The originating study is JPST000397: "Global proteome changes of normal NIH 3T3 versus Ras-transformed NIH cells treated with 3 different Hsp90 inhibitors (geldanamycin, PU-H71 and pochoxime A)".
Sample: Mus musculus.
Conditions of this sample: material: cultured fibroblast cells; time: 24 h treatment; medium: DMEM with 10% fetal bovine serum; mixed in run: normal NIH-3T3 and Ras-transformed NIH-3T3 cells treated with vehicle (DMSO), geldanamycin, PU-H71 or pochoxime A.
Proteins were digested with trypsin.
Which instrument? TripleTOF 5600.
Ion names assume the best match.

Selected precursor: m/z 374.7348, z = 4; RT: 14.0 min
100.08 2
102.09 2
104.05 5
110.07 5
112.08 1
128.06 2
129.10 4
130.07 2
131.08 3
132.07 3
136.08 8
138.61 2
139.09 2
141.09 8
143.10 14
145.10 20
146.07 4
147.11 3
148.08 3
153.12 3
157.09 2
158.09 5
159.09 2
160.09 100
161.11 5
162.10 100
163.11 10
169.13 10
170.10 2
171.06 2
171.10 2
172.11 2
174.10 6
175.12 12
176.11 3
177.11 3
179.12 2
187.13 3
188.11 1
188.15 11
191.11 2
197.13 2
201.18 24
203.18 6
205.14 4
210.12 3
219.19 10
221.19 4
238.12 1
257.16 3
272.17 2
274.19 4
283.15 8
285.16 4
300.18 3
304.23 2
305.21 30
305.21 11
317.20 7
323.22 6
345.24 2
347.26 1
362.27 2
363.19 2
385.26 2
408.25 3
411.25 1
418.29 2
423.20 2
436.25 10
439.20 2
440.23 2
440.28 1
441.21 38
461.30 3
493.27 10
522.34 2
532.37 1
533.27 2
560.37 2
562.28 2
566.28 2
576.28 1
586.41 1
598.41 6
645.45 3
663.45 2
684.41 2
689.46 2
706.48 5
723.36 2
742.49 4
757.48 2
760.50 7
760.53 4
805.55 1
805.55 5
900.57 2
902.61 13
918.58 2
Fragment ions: 175.12 y(1) +R; 274.19 y(2) +V; 706.48 y(3) +K[+304.2054]; 805.55 y(4) +V; 902.61 y(5) +P; 436.25 b(1) +[+304.2054]-M; 493.27 b(2) +G; 257.16 y(2)-NH3; 689.46 y(3)-NH3; 408.25 a(1); 104.05 Imm-M
Candidate sequences: {"[+304.2054]-MGTPVK[+304.2054]VR": "90%"}
Elemental formula: C52[13C]14H118N18[15N]2O16S
Explained intensity: 11%
Bond coverage: 7 of 7
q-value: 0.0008
Protein match: Heat shock protein 105 kDa (Hsph1, Q61699)
Position in protein: 699-706
Taxon: Mus musculus
Observed mass: 1494.910 Da
Order not shown by the fragments: none